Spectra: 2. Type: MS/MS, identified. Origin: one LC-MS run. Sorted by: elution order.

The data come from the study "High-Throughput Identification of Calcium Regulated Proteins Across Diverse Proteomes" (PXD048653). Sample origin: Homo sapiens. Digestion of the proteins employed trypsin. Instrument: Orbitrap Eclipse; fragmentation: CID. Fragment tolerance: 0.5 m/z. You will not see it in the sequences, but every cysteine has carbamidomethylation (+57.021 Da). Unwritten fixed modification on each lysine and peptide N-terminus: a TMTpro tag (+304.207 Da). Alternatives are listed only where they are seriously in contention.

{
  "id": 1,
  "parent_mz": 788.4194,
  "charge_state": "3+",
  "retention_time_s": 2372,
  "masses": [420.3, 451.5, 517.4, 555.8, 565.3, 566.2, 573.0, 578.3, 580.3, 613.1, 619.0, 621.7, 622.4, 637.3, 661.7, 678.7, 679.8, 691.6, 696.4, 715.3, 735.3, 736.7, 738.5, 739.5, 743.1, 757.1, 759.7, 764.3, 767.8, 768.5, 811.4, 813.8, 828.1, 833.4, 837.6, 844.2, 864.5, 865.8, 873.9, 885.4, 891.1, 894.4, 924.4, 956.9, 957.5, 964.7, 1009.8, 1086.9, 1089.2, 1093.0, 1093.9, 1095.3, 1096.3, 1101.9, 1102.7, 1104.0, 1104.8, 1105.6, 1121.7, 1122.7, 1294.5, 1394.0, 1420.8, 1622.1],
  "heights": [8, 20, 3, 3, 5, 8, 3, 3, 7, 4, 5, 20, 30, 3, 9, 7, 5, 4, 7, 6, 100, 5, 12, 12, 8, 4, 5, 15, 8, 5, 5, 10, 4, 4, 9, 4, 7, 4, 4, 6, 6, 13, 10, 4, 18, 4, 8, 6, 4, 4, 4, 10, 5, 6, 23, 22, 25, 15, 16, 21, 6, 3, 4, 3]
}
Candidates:
  DEERHVGDLGNVTADK (confidence 90%)
Elemental formula: C87[13C]14H165N25[15N]4O35; Taxon: Homo sapiens; Observed mass: 2362.236 Da
Peak assignments: 451.5 y(1); 566.2 y(2); 637.3 y(3); 738.5 y(4); 837.6 y(5); 1121.7 y(8); 619.0 y(9)++; 420.3 b(1); 621.7 b(8)++; 764.3 b(11)++; 813.8 b(12)++

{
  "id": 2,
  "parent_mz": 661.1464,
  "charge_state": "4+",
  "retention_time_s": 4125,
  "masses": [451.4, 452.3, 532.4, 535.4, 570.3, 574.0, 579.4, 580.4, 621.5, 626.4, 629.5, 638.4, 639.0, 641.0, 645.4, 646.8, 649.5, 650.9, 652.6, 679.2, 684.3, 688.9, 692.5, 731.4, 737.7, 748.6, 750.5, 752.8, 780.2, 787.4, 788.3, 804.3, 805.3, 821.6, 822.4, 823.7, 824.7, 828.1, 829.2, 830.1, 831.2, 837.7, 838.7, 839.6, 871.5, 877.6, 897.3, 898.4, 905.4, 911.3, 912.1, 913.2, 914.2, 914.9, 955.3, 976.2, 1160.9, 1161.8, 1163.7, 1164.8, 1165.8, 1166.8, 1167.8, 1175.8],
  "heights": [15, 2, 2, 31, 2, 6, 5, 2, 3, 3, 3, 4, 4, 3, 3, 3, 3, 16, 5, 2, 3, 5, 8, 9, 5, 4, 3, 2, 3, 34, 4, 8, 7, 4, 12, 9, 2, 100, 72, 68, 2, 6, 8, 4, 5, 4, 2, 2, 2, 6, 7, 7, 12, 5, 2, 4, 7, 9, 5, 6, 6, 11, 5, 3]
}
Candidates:
  NITVREEEKLELQK (confidence 90%)
Elemental formula: C98[13C]21H204N24[15N]6O35; Taxon: Homo sapiens; Observed mass: 2640.556 Da
Peak assignments: 451.4 y(1); 579.4 y(2); 692.5 y(3); 821.6 y(4); 748.6 y(7)++; 877.6 y(9)++; 532.4 b(2); 650.9 b(11)+++; 731.4 b(13)+++; 452.3 y(1) 13C